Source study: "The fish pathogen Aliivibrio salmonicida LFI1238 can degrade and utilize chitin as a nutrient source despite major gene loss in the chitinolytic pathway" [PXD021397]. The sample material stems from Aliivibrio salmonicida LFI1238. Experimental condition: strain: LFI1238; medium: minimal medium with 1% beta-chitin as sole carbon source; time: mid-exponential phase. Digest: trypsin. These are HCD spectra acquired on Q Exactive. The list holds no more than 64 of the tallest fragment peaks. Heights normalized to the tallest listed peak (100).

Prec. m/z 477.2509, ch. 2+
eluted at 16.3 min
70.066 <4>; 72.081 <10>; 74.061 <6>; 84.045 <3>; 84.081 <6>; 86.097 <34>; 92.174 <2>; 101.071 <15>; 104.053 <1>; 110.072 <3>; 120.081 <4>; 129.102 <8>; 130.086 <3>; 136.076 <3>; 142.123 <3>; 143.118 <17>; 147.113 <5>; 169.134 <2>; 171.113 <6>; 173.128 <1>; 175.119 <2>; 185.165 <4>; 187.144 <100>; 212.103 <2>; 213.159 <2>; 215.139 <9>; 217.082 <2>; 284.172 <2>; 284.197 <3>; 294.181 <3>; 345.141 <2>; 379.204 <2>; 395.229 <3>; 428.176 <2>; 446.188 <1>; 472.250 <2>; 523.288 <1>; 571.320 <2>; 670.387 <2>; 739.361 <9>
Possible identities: {"TISEQTFK": 0.99}
Modified residues: none
Intensity explained: 74%
Backbone bonds with an ion: 5 of 7
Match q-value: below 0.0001
From protein: Lipoprotein (VSAL_I1969, B6EH72)
Residues: 89-96
Protein's organism: Aliivibrio salmonicida
Peak identities: 74.061 is a1 | 84.045 is immonium E-H2O | 84.081 is immonium K-NH3 | 86.097 is immonium L/I | 101.071 is immonium Q | 120.081 is immonium F | 129.102 is y1-H2O | 130.086 is y1-NH3 | 147.113 is y1 | 187.144 is a2 | 215.139 is b2 | 217.082 is internal SE | 294.181 is y2 | 345.141 is internal SEQ | 395.229 is y3 | 446.188 is internal SEQT | 523.288 is y4 | 739.361 is y6
Probable co-eluting peptide: GILVVTSHK, charge 2, m/z 477.29; its peaks: 171.113 is b2 | 284.172 is y2 | 284.197 is b3 | 472.250 is y4 | 571.320 is y5 | 670.387 is y6